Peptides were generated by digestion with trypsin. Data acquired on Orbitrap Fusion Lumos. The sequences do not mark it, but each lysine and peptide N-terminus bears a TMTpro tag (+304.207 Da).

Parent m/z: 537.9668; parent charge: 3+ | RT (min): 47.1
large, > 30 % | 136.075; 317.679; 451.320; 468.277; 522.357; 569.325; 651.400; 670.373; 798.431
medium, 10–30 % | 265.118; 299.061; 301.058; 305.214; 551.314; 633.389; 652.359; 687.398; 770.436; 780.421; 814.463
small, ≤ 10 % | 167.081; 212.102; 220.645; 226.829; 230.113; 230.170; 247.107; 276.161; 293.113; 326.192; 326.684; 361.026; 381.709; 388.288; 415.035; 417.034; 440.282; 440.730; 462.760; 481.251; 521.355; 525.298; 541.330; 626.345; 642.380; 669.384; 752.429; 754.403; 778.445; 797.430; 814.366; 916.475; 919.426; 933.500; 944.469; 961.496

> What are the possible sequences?
YTTQYEAK (confidence 99%)

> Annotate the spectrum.
451.32 y1; 522.36 y2; 651.40 y3; 814.46 y4; 468.28 b1; 569.33 b2; 670.37 b3; 798.43 b4; 961.50 b5; 633.39 y3-H2O; 797.43 y4-NH3; 462.76 y5-H2O^2; 551.31 b2-H2O; 652.36 b3-H2O; 780.42 b4-H2O; 944.47 b5-NH3; 440.28 a1; 541.33 a2; 642.38 a3; 770.44 a4; 933.50 a5; 212.10 internal-TQ-H2O; 230.11 internal-TQ; 265.12 internal-YE-CO; 293.11 internal-YE; 136.08 immonium Y; 305.21 intact tag